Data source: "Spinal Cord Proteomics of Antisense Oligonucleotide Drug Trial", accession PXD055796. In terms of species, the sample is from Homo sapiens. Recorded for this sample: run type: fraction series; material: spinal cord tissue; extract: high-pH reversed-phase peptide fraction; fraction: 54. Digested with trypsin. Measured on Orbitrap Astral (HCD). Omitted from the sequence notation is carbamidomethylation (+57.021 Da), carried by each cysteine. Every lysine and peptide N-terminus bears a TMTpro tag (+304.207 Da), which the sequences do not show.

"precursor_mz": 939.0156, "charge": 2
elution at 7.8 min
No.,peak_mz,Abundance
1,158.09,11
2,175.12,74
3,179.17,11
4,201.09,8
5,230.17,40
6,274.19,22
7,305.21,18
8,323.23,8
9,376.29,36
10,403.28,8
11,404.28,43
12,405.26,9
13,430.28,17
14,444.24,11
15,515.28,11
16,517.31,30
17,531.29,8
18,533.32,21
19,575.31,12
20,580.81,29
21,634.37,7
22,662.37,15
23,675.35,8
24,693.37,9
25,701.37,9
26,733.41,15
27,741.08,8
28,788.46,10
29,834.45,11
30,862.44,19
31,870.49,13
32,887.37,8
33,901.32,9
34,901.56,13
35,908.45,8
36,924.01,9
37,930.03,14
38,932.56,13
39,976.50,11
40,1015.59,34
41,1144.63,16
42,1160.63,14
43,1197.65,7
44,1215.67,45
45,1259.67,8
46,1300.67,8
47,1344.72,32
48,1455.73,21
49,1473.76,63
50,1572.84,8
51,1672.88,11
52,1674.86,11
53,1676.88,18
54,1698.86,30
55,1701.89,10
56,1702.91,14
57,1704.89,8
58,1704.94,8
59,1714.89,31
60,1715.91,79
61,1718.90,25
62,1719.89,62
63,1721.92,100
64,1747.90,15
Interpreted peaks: 175.12 (y1) | 1473.76 (y14) | 1215.67 (y12) | 404.28 (b1) | 376.29 (a1) | 1015.59 (y10) | 1344.72 (y13) | 517.31 (y5) | 274.19 (y2) | 1455.73 (y14-H2O) | 533.32 (b2) | 862.44 (b5) | 305.21 (cleaved tag) | 430.28 (y4) | 1144.63 (y11) | 733.41 (b4) | 662.37 (b3) | 1702.91 (b14) | 1160.63 (b8) | 930.03 (parent-H2O^2) | 901.56 (y9) | 158.09 (y1-NH3) | 834.45 (a5) | 976.50 (b6) | 788.46 (y8) | 1259.67 (b9) | 634.37 (a3) | 1197.65 (y12-H2O)
Top hit: VEEAENIAVTSGVVR, 99%
PTMs: only the fixed ones | Chemical formula: C74[13C]7H138N20[15N]2O28 | Precursor mass error: -3.2 ppm | Backbone bonds with an ion: 13 of 14 | Source protein: Gamma-synuclein (SNCG, O76070) | Position in protein: 82-96 | Organism: Homo sapiens | Measured neutral mass: 1876.017 Da